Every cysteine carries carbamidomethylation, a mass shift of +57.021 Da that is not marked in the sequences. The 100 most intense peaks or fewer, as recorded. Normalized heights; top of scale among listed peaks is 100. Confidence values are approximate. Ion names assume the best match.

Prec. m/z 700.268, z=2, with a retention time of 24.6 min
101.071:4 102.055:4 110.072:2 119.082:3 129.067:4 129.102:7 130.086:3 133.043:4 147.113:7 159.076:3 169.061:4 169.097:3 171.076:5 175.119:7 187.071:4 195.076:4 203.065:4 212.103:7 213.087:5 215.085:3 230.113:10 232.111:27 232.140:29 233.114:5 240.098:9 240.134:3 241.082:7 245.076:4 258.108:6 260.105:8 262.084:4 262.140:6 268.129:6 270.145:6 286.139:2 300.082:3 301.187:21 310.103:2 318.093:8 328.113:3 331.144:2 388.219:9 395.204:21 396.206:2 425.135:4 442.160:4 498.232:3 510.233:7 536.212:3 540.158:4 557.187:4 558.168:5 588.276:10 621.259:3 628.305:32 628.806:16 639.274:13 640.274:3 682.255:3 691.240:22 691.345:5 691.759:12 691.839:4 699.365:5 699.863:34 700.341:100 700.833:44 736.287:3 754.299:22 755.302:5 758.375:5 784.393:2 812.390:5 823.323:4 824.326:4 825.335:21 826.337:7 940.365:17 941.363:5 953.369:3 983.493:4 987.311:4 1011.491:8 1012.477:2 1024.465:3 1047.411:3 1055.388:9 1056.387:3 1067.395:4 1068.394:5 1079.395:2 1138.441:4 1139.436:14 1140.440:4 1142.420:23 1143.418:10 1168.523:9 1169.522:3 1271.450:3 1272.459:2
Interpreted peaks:
mz,ion
175.119,y1 +R
232.140,y2 +G
395.204,y3 +Y
510.233,y4 +D
639.274,y5 +E
754.299,y6 +D
825.335,y7 +A
940.365,y8 +D
1055.388,y9 +D
1142.420,y10 +S
1271.450,y11 +E
258.108,b2 +QE
621.259,y5-18
736.287,y6-18
240.098,b2-18
241.082,b2-17
328.113,b3-17
442.160,b4-18
557.187,b5-18
558.168,b5-17
987.311,b9-18
101.071,a1
230.113,a2
691.759,precursor-17(2+)
159.076,internal DA-28
187.071,internal DA
203.065,internal SD
245.076,internal DE
300.082,internal SDD-18
318.093,internal SDD
102.055,imm E
396.206,y3 iso1
640.274,y5 iso1
755.302,y6 iso1
826.337,y7 iso1
941.363,y8 iso1
1056.387,y9 iso1
1143.418,y10 iso1
1272.459,y11 iso1
Peptide: QESDDADEDYGR (confident, 99%)
PTMs: none | Molecular formula: C54H78N16O28 | Calculated mass: 1398.5171 Da | Cleavages seen: 11 of 11 | Protein: Nuclear ubiquitous casein and cyclin-dependent kinase substrate 1 (NUCKS1, Q9H1E3) | Organism: Homo sapiens

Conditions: Organism: Homo sapiens. Sample conditions: material: lung tissue; clinical group: lung adenocarcinoma tumor; method: nanoLC-MS/MS, Q Exactive Plus, data-dependent, label-free. Dissociation method: HCD.